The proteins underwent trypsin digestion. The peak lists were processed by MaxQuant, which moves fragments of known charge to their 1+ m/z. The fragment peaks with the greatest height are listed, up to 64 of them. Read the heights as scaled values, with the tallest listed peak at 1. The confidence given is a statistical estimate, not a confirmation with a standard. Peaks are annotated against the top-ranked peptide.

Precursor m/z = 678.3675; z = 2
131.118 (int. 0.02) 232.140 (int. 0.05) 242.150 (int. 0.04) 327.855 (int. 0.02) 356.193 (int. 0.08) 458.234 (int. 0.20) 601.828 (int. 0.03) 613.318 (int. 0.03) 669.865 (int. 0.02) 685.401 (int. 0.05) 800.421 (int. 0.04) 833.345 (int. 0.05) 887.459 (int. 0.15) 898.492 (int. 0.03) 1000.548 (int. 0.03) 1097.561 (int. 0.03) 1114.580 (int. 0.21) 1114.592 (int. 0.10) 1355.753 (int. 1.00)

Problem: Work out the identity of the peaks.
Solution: 232.140 y2; 242.150 b2; 356.193 b3; 458.234 y4; 613.318 y11-NH3++; 669.865 precursor-NH3++; 685.401 y6; 800.421 y7; 887.459 y8; 898.492 b8; 1000.548 y9; 1097.561 y10-NH3; 1114.580 y10

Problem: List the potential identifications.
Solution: IQNLSDKVPEGR, 99%

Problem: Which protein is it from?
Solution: Muscle-specific protein 300 kDa isoform X1 (LOC118265080, A0A9R0F4L3, Spodoptera frugiperda), residues 15902 to 15913 (other genes whose proteins hold it: 2).

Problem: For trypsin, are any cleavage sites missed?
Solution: n = 1; after K7.

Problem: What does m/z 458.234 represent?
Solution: The ion y4 accounts for m/z 458.234: the last 4 residues (PEGR), charge 1+.

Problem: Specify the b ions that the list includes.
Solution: b2, b3 and b8.